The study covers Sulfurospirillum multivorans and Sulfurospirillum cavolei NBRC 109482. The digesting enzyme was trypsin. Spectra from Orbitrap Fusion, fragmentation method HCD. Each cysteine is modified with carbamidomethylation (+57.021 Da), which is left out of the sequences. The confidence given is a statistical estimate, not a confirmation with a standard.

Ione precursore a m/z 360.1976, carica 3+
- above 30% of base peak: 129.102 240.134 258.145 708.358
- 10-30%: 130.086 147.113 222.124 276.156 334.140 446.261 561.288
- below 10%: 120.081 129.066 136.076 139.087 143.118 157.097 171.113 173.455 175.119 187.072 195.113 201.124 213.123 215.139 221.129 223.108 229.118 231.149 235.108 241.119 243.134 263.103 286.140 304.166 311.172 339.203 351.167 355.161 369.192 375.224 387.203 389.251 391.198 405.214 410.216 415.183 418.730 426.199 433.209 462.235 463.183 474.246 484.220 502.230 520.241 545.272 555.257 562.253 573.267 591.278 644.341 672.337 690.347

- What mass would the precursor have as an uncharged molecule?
  1077.571 Da, which is the difference m/z − 1.00728 multiplied by 3.

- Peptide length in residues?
  Residues: 9.

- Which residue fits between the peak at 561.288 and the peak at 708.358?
  The separation is 147.070, consistent with phenylalanine (F) at residue mass 147.068.

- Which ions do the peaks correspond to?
  y1 +K (147.11), y2 +E (276.16), y3 +V (375.22), y4 +A (446.26), y5 +D (561.29), y6 +F (708.36), y7^2 +K (418.73), b2 +IE (243.13), y1-H2O (129.10), y1-NH3 (130.09), y2-H2O (258.15), y6-H2O (690.35), y7-NH3^2 (410.22), y8-H2O^2 (474.25), a2 (215.14), DAV internal (286.14), FDA internal (334.14), EKF-H2O internal (387.20), KFD internal (391.20), EKF internal (405.21), DAVE internal (415.18), FDAV internal (433.21), KFDA internal (462.24), EKFD internal (520.24), F immonium (120.08)

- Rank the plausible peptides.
  IEKFDAVEK 99%

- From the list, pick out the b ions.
  b2.

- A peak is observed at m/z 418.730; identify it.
  m/z 418.730: y7^2, the last 7 residues (KFDAVEK), charge 2+.